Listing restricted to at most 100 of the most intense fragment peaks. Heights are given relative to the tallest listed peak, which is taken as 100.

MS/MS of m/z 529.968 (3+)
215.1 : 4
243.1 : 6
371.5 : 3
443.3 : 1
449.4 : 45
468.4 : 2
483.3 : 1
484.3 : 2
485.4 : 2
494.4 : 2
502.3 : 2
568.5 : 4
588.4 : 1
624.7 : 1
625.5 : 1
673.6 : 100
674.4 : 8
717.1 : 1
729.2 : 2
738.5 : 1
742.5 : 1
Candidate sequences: {"IEPLSLAYLHYLR": "90%"}
Elemental formula: C76H118N18O19
Monoisotopic mass: 1586.8821 Da
Bond coverage: 3 of 12
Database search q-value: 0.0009
Protein match: Prostaglandin F2alpha synthase (TCDM_00059, V5BT91)
Location: 275-287
Protein's organism: Trypanosoma cruzi
Precursor neutral mass: 1586.882 Da
Residues the ladder does not order: I1-E2, P3-L4, S5-L6, A7-R13
Explained peaks:
mz,ion
468.4,y7++
568.5,y9++ +SL
673.6,y11++ +PL
449.4,y11+++
243.1,b2 +IE
215.1,a2

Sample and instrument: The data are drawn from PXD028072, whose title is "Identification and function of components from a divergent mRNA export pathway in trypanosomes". Taxon: Trypanosoma cruzi Dm28c. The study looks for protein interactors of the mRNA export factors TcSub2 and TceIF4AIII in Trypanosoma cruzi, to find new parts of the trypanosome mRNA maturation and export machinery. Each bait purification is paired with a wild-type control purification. The sample: strain: Dm28c; treatment: pull-down bait TcSub2. The proteins were cleaved with trypsin. Acquisition was done on LTQ Orbitrap XL ETD. The fragment scans are low resolution (about ±0.5 m/z).